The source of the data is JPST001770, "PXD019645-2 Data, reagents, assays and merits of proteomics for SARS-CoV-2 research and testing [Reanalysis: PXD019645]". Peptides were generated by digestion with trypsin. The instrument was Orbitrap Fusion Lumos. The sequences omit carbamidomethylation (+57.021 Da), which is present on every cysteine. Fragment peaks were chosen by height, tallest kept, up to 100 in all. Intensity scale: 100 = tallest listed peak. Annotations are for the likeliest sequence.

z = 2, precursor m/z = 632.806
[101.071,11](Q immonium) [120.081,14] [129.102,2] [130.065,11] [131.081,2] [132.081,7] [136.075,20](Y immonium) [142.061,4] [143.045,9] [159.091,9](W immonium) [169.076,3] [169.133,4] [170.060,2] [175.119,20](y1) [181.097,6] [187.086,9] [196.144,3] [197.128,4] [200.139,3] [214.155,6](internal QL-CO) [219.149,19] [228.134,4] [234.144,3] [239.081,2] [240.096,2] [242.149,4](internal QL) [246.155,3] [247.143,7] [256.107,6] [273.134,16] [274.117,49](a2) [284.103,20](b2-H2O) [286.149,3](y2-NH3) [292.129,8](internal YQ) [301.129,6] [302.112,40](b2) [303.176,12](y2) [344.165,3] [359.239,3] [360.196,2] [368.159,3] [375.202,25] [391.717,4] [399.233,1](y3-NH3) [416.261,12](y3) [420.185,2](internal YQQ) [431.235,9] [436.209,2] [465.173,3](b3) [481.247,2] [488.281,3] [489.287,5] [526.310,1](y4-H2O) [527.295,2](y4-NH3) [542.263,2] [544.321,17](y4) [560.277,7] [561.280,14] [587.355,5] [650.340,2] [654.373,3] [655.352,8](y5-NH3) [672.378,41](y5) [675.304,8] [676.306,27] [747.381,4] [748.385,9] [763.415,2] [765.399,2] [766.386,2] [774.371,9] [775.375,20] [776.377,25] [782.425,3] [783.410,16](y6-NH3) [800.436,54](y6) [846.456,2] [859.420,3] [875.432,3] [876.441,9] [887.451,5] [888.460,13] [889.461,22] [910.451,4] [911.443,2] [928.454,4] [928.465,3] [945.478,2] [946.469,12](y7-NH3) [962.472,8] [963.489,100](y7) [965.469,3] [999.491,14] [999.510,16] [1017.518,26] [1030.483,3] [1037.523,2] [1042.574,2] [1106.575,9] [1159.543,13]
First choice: DWYQQQLQR (99%)
Modified residues: none | Molecular formula: C56H81N17O17 | Intensity explained: 47% | Bond coverage: 7 of 8 | Observed mass: 1263.597 Da | Residues the ladder does not order: D1-W2